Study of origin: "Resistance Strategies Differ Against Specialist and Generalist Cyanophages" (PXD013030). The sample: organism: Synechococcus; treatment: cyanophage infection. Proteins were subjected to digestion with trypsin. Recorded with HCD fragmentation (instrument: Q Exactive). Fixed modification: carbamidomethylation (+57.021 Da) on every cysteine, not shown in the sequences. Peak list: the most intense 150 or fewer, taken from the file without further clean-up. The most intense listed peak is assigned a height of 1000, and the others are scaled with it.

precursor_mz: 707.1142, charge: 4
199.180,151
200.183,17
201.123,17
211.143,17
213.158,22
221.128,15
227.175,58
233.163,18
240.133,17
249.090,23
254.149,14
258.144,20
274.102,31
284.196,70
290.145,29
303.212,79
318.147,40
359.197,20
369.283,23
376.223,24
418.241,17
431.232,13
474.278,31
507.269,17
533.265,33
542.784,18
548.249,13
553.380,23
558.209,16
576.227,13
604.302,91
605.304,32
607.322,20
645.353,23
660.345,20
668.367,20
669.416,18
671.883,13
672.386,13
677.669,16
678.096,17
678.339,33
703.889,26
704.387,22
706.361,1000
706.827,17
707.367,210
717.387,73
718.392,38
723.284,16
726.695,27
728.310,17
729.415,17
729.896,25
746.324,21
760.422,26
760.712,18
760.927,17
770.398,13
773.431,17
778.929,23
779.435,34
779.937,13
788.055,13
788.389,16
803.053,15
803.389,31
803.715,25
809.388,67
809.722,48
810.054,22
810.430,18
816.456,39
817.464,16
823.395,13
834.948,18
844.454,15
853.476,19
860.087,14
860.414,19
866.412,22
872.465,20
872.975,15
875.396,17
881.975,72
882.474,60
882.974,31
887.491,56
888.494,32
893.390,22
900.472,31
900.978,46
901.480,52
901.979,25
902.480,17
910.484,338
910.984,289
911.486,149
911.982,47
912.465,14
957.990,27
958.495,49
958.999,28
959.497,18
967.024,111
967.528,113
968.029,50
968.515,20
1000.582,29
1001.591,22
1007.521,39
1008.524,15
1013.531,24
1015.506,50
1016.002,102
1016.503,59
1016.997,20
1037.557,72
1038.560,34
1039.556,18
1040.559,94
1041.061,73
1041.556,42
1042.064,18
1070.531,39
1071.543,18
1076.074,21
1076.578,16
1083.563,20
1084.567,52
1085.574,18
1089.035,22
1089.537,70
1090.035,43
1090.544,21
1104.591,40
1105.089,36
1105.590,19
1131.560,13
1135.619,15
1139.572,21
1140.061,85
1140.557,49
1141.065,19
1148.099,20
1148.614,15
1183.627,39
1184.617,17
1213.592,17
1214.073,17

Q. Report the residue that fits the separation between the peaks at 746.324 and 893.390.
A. Taking the difference yields 147.066, in agreement with phenylalanine (F), residue mass 147.068.

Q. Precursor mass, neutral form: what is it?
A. Evaluating 4 × (m/z − 1.00728) gives 2824.428 Da.

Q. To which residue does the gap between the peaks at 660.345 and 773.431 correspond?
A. Difference 113.086, in line with leucine or isoleucine (L/I) (residue mass 113.084).

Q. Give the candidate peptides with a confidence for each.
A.
1. AVSADSSGAFIGGGELASLKSFIADGNKR [99%]

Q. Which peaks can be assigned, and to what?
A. 303.212 y2, 474.278 y4, 660.345 y6, 773.431 y7, 1007.521 y9, 1135.619 y10, 668.367 y12++, 703.889 y13++, 760.422 y14++, 853.476 y16++, 881.975 y17++, 910.484 y18++, 607.322 y18+++, 967.024 y19++, 1040.559 y20++, 1076.074 y21++, 1104.591 y22++, 1148.099 y23++, 258.144 b3, 746.324 b9, 893.390 b10, 1083.563 b23++, 844.454 y16-H2O++, 958.495 y19-NH3++, 1139.572 y23-NH3++, 240.133 b3-H2O, 728.310 b9-H2O, 875.396 b10-H2O, 274.102 internal-SAD, 704.387 y13++ iso1, 760.927 y14++ iso1, 882.474 y17++ iso1, 882.974 y17++ iso2, 910.984 y18++ iso1, 911.486 y18++ iso2, 911.982 y18++ iso3, 958.999 y19-NH3++ iso1, 959.497 y19-NH3++ iso2, 967.528 y19++ iso1, 968.029 y19++ iso2, 1008.524 y9 iso1, 1041.061 y20++ iso1, 1041.556 y20++ iso2, 1042.064 y20++ iso3, 1076.578 y21++ iso1, 1105.089 y22++ iso1, 1105.590 y22++ iso2

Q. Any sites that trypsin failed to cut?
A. Missed sites: 2, after K20 and K28.